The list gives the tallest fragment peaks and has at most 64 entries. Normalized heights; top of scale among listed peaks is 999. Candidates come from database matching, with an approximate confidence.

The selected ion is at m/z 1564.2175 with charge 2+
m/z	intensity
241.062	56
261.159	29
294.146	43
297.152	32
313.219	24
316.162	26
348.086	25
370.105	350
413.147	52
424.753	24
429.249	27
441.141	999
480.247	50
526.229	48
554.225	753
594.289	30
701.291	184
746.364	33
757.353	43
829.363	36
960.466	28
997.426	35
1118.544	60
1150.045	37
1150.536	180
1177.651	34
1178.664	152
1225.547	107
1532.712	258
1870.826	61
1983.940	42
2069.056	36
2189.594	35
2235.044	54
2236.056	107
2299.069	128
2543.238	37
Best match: C[Pyro-carbamidomethyl]PEALFQPAFLGMESAGIHETTYNSVM[Oxidation]K [75%]
Annotation:
241.062	56	b2
261.159	29	int. LF
294.146	43	y2
297.152	32	int. QPA
313.219	24	?
316.162	26	int. PAF
348.086	25	?
370.105	350	b3
413.147	52	a4
424.753	24	?
429.249	27	int. PAFL
441.141	999	b4
480.247	50	y4
526.229	48	a5
554.225	753	b5
594.289	30	y5
701.291	184	b6
746.364	33	?
757.353	43	y6
829.363	36	b7
960.466	28	?
997.426	35	b9
1118.544	60	?
1150.045	37	y21++
1150.536	180	?
1177.651	34	?
1178.664	152	?
1225.547	107	y10
1532.712	258	?
1870.826	61	y17
1983.940	42	?
2069.056	36	?
2189.594	35	?
2235.044	54	?
2236.056	107	?
2299.069	128	y21
2543.238	37	?

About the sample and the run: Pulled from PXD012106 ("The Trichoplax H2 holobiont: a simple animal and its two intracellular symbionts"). This one is from Trichoplax sp. H2. Sample details: material: whole animals. Protease: trypsin. The fragmentation method was HCD, and the measurements were made on Q Exactive.